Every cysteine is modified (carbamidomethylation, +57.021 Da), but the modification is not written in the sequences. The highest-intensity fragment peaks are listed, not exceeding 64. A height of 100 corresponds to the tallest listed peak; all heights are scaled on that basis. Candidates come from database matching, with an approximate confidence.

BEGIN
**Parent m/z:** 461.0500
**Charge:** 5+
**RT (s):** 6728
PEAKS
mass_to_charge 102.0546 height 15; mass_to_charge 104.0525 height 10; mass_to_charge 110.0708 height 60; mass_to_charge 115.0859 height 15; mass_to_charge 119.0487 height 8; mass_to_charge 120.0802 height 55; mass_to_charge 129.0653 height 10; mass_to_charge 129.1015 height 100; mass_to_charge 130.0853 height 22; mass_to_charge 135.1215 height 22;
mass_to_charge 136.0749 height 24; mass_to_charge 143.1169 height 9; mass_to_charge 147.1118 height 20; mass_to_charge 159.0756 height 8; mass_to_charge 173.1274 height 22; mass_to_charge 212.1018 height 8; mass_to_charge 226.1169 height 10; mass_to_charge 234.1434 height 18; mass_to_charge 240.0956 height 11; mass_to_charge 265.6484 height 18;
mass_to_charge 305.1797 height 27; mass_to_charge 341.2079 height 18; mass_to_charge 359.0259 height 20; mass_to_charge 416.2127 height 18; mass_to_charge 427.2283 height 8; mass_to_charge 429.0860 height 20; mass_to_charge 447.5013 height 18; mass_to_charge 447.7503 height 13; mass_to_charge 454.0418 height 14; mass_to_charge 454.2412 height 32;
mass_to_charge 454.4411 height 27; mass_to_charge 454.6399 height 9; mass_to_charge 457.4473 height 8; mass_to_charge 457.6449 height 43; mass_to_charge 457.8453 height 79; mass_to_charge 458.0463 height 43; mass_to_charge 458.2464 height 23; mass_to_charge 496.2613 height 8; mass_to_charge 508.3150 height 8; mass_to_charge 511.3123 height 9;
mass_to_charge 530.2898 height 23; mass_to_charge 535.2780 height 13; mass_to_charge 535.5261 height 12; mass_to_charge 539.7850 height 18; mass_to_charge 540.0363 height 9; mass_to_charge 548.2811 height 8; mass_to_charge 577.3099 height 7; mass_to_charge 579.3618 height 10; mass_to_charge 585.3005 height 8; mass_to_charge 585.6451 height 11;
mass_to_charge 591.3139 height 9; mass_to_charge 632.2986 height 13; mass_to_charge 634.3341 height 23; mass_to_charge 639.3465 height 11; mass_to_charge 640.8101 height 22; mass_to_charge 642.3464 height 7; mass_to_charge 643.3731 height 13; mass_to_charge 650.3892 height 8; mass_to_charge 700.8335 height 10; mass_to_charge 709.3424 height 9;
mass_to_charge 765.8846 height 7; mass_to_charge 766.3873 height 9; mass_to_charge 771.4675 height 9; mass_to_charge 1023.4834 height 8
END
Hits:
* KEQEFRSIFDHIKLPQASK (secure)
Modified residues: none
Chemical formula: C104H165N29O30
Share of listed intensity explained: 60%
Cleavages seen: 9 of 18
Protein match: Bcl-2-associated transcription factor 1 (BCLAF1, Q9NYF8)
Protein positions: 581-599
Observed mass: 2300.214 Da
Stretches of unproven order: K1-Q3, E4-D10, P15-Q16
Peak identities: 102.0546 (imm E), 110.0708 (imm H), 120.0802 (imm F), 129.1015 (y1-H2O), 130.0853 (y1-NH3), 147.1118 (y1), 234.1434 (y2), 265.6484 (y5++), 305.1797 (y3), 341.2079 (y9+++), 416.2127 (y4-NH3), 457.4473 (precursor-H2O^5), 457.6449 (precursor-NH3^5), 457.8453 (precursor-NH3^5 iso1), 458.0463 (precursor-NH3^5 iso2), 458.2464 (precursor-NH3^5 iso3), 511.3123 (y9++), 530.2898 (y5), 591.3139 (b14+++), 632.2986 (b10-NH3++), 639.3465 (y16+++), 640.8101 (b10++), 643.3731 (y6), 700.8335 (b11-NH3++), 709.3424 (b11++), 765.8846 (b12++), 766.3873 (b12++ iso1), 771.4675 (y7)

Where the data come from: The sample material stems from Homo sapiens. Enzyme: trypsin. How were the ions fragmented? By HCD.